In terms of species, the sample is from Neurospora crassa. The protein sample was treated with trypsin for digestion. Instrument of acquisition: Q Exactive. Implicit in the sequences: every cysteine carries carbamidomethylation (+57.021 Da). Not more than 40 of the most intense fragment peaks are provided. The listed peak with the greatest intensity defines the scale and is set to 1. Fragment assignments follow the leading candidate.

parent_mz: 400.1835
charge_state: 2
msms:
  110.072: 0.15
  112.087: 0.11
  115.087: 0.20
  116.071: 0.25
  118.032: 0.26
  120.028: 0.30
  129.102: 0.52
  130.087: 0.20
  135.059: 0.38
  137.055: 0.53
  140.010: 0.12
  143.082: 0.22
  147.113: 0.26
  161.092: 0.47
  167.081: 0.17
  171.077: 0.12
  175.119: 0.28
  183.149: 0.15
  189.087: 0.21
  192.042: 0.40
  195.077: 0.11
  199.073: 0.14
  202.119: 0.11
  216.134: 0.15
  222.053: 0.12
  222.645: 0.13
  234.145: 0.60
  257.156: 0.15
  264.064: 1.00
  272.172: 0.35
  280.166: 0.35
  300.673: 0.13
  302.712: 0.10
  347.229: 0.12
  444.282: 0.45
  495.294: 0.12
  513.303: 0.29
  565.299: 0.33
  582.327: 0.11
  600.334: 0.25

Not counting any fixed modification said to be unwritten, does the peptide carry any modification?
Reportable modification: yes; phosphorylation on S3.

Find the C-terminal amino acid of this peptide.
That is lysine (K).

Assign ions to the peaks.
{"y1": 147.11, "y2": 234.15, "y3": 347.23, "y4": 444.28, "y4++": 222.65, "b2": 189.09, "y1-H2O": 129.10, "y1-NH3": 130.09, "y2-H2O": 216.13, "y5-H3PO4": 513.30, "y5-H3PO4++": 257.16, "y6-H3PO4": 600.33, "y6-H3PO4++": 300.67, "b2-H2O": 171.08, "a2": 161.09}

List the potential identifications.
1) TSS[+79.9663]PLSK - very high